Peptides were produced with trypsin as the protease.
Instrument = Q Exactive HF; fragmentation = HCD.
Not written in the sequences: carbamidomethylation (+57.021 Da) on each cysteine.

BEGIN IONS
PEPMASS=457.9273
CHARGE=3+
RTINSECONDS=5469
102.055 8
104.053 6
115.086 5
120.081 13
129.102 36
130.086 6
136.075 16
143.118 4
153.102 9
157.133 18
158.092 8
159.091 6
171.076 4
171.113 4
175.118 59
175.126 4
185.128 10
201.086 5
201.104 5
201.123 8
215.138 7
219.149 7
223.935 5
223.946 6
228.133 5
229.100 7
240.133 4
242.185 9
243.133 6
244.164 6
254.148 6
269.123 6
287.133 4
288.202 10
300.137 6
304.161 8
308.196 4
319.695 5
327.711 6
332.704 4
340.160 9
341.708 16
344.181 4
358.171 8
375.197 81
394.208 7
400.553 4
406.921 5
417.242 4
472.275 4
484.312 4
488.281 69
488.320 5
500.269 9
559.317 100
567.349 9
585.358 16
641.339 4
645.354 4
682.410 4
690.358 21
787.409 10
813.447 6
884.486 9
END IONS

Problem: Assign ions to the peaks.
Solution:
102.06: imm E
104.05: imm M
157.13: internal AI-CO
158.09: y1-NH3+
175.12: y1+
185.13: internal AI
201.09: internal AE
201.10: internal PM-CO
215.14: internal LE-CO
229.10: internal PM
242.19: b2+
243.13: internal LE
287.13: y2-NH3+
300.14: internal PMA
304.16: y2+
332.70: b6-H2O++
341.71: b6++
344.18: internal LET
358.17: y3-NH3+
375.20: y3+
394.21: y7++
472.28: internal KLET
484.31: b4+
488.28: y4+
559.32: y5+
567.35: b5-H2O+
585.36: b5+
682.41: b6+
690.36: y6+
787.41: y7+
813.45: b7+
884.49: b8+

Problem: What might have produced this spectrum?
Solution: LKLETPMAIAER (95%)

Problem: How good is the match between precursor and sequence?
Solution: A theoretical m/z of 457.9270 puts the error at +0.7 ppm.

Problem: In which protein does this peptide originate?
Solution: Probable transmembrane GTPase FZO-like, chloroplastic (FZL, Q1KPV0, Arabidopsis thaliana), residues 579 to 590; number of other genes with the same peptide: 2.